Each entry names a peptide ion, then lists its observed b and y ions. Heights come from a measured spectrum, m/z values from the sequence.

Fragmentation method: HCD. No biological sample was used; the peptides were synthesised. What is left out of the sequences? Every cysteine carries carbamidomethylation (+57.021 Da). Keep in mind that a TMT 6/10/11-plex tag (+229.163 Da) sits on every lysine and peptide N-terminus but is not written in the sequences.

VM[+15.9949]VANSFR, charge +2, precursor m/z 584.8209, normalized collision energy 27
175.119 = 999 "y1"
322.187 = 86 "y2"
329.239 = 599 "b1"
409.219 = 685 "y3"
476.274 = 143 "b2"
523.262 = 114 "y4"
575.342 = 314 "b3"
594.299 = 86 "y5"
646.380 = 171 "b4"
693.368 = 114 "y6"
760.422 = 171 "b5"
840.403 = 257 "y7"
847.455 = 171 "b6"
994.523 = 200 "b7"

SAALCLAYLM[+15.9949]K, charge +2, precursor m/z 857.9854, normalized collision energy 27
317.202 = 509 "b1"
376.276 = 779 "y1"
388.239 = 649 "b2"
459.276 = 899 "b3"
523.311 = 549 "y2"
572.361 = 999 "b4"
636.395 = 470 "y3"
732.391 = 539 "b5"
799.459 = 500 "y4"
845.475 = 579 "b6"
870.496 = 440 "y5"
916.512 = 689 "b7"
983.580 = 190 "y6"
1079.576 = 400 "b8"
1143.610 = 280 "y7"
1192.660 = 240 "b9"
1256.694 = 130 "y8"
1327.732 = 80 "y9"
1339.695 = 60 "b10"
1398.769 = 70 "y10"

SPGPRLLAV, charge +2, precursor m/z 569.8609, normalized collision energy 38
118.086 = 59 "y1"
189.123 = 235 "y2"
317.202 = 823 "b1"
362.719 = 529 "b5++"
411.763 = 59 "y8++"
419.261 = 59 "b6++"
471.276 = 353 "b3"
475.803 = 294 "b7++"
511.321 = 294 "b8++"
822.520 = 999 "y8"

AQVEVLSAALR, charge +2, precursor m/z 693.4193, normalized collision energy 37
175.119 = 999 "y1"
288.203 = 80 "y2"
301.207 = 549 "b1"
429.266 = 669 "b2"
430.277 = 150 "y4"
479.290 = 40 "y9++"
517.309 = 140 "y5"
528.334 = 310 "b3"
630.393 = 210 "y6"
657.377 = 959 "b4"
729.462 = 410 "y7"
756.445 = 859 "b5"
858.504 = 410 "y8"
869.529 = 360 "b6"
956.561 = 260 "b7"
957.573 = 430 "y9"
1027.599 = 260 "b8"
1085.631 = 480 "y10"
1098.636 = 350 "b9"

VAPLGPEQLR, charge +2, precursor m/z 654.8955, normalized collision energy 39
175.119 = 470 "y1"
288.203 = 70 "y2"
329.239 = 999 "b1"
400.276 = 769 "b2"
416.262 = 230 "y3"
455.261 = 30 "y8++"
490.780 = 10 "y9++"
497.328 = 70 "b3"
610.413 = 240 "b4"
642.357 = 80 "y5"
667.434 = 400 "b5"
699.378 = 170 "y6"
812.462 = 60 "y7"
893.529 = 100 "b7"
909.515 = 450 "y8"
980.552 = 340 "y9"
1021.588 = 50 "b8"

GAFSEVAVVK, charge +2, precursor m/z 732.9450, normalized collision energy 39
287.192 = 270 "b1"
358.229 = 509 "b2"
376.276 = 999 "y1"
475.344 = 659 "y2"
505.297 = 350 "b3"
574.413 = 360 "y3"
592.329 = 260 "b4"
645.450 = 500 "y4"
721.372 = 919 "b5"
744.518 = 330 "y5"
820.440 = 509 "b6"
873.561 = 110 "y6"
891.477 = 719 "b7"
960.593 = 160 "y7"
990.546 = 470 "b8"
1089.614 = 260 "b9"
1107.661 = 150 "y8"
1178.698 = 60 "y9"

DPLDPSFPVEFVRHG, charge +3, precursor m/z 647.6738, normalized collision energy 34
213.098 = 50 "y2"
345.197 = 200 "b1"
369.199 = 40 "y3"
372.693 = 30 "y6++"
442.250 = 60 "b2"
468.268 = 70 "y4"
470.754 = 320 "y8++"
544.288 = 80 "y9++"
555.334 = 170 "b3"
615.336 = 180 "y5"
670.361 = 999 "b4"
744.379 = 340 "y6"
843.447 = 230 "y7"
854.446 = 250 "b6"
940.500 = 779 "y8"
1001.514 = 140 "b7"
1087.568 = 60 "y9"
1174.600 = 40 "y10"

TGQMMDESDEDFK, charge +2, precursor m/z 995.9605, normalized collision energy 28
331.218 = 200 "b1"
376.276 = 440 "y1"
388.239 = 150 "b2"
516.298 = 320 "b3"
523.344 = 999 "y2"
638.371 = 140 "y3"
647.338 = 190 "b4"
767.414 = 320 "y4"
778.379 = 150 "b5"
882.441 = 80 "y5"
893.406 = 529 "b6"
969.473 = 180 "y6"
1022.448 = 150 "b7"
1098.515 = 290 "y7"
1109.480 = 60 "b8"
1213.542 = 120 "y8"
1224.507 = 320 "b9"
1344.583 = 110 "y9"
1353.550 = 100 "b10"
1468.577 = 450 "b11"
1475.623 = 60 "y10"
1603.682 = 30 "y11"
1615.645 = 40 "b12"
1660.703 = 70 "y12"